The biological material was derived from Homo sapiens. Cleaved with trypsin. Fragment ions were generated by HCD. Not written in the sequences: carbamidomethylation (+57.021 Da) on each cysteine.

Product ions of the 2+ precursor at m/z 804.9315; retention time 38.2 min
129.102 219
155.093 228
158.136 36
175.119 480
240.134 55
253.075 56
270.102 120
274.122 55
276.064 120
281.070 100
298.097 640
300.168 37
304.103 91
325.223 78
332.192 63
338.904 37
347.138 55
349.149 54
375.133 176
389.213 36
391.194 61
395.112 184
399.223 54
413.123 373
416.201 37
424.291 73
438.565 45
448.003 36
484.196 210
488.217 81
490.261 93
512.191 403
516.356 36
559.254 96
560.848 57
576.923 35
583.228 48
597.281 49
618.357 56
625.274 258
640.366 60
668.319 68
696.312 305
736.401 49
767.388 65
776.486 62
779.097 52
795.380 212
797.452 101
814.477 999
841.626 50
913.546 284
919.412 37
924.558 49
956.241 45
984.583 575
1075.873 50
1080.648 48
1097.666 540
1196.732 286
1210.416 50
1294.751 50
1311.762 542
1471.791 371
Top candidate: HCDVLAVPVKVTDR
Certainty: very high, 99%
Modified residues: only the fixed ones
Theoretical neutral mass: 1607.8454 Da
Matched intensity: 80%
Bond coverage: 11 of 13
Organism: Homo sapiens
Observed mass: 1607.848 Da
Order not shown by the fragments: P8-V9, T12-D13
Marked peaks: 175.119 y1; 391.194 y3; 490.261 y4; 618.357 y5; 814.477 y7; 913.546 y8; 984.583 y9; 1097.666 y10; 1196.732 y11; 1311.762 y12; 1471.791 y13; 736.401 y13++; 298.097 b2; 413.123 b3; 512.191 b4; 625.274 b5; 696.312 b6; 795.380 b7; 797.452 y7-NH3; 1080.648 y10-NH3; 395.112 b3-H2O; 270.102 a2; 484.196 a4; 597.281 a5; 668.319 a6; 767.388 a7; 276.064 internal CD; 325.223 internal PVK; 375.133 internal CDV; 399.223 internal DVLA; 424.291 internal VPVK; 488.217 internal CDVL; 640.366 internal PVKVTD